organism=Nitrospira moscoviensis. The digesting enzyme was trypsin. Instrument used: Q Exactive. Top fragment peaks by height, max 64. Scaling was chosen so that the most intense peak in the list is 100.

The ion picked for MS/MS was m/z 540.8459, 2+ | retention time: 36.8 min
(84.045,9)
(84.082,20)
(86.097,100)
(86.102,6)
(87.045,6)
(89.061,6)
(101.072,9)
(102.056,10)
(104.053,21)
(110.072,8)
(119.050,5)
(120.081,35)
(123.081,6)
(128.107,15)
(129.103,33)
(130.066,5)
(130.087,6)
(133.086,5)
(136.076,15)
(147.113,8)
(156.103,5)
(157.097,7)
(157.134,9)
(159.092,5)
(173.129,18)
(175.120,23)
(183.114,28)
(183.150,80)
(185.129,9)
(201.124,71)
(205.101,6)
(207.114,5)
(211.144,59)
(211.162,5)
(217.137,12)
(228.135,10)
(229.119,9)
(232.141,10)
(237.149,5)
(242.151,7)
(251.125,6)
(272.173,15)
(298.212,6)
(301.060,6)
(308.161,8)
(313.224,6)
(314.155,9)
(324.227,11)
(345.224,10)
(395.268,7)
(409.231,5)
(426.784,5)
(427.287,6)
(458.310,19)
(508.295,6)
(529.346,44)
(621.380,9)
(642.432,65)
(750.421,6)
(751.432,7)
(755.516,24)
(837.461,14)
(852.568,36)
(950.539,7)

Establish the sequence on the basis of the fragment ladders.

From precursor m/z 540.8459 and charge 2+, the neutral mass comes to 1079.677 Da.

y series, C-terminal residue first, counted from water plus a proton (19.018):
y1 175.120: +156.102 = R
y2 232.141: +57.021 = G
y3 345.224: +113.083 = L/I
y4 458.310: +113.086 = L/I
y5 529.346: +71.036 = A
y6 642.432: +113.086 = L/I
y7 755.516: +113.084 = L/I
y8 852.568: +97.052 = P
Difference between MH+ and the last y ion: 228.12 = a gap that could be D + L/I, or E + V

Result: (228.12 Da)PLLALLGR, incomplete where a mass is shown. Any L could be I.

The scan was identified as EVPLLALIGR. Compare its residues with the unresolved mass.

228.12 = EV (calculated 228.111)
Total: 1079.670 Da calculated, 1079.677 Da from the precursor.

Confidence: 99%
Assignments:
175.12: y1
232.14: y2
345.22: y3
458.31: y4
529.35: y5
642.43: y6
755.52: y7
852.57: y8
426.78: y8++
229.12: b2
308.16: b3-H2O
102.06: a1
201.12: a2
157.13: int LA-CO
183.15: int PL-CO
185.13: int LA
211.14: int PL
298.21: int LLA
324.23: int PLL
395.27: int PLLA
84.05: immonium E-H2O
86.10: immonium L/I